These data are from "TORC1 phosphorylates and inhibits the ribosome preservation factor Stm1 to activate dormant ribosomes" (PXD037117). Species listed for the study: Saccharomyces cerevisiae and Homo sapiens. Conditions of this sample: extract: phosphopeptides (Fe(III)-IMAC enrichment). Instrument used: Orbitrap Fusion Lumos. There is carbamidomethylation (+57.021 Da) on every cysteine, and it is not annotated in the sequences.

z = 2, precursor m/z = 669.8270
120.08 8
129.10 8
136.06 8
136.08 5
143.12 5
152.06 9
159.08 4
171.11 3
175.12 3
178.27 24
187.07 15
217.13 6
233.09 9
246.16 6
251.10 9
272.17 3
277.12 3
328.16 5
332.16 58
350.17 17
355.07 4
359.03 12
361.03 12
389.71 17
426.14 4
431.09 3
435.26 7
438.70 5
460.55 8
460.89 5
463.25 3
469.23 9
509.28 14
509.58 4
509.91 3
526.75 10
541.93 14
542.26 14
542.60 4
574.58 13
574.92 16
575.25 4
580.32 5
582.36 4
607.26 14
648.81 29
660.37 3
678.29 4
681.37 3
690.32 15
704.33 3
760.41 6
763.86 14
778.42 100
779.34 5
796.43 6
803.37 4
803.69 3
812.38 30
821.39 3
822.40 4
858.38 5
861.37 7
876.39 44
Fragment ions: y1 +R = 175.12; y2 +A = 246.16; y5 +PPS[Phospho] = 607.26; y6 +A = 678.29; y7 +T = 779.34; y8 +P = 876.39; y8 2+ = 438.70; b2 +YS = 251.10; b3 +V = 350.17; b4 +I = 463.25; y5-H3PO4 = 509.28; y6-H3PO4 = 580.32; y7-H3PO4 = 681.37; y8-H3PO4 = 778.42; y8-H2O = 858.38; y8-H3PO4 2+ = 389.71; b2-H2O = 233.09; b3-H2O = 332.16; a4 = 435.26; immonium Y = 136.08
Candidates, best first:
  YSVIPTAPPS[Phospho]AR (very strong)
PTMs: phosphorylation on S10
Monoisotopic mass: 1337.6381 Da
Precursor mass error: +1.0 ppm
Intensity explained: 47%
Neutral mass: 1337.639 Da
Order not shown by the fragments: Y1-S2, P8-S10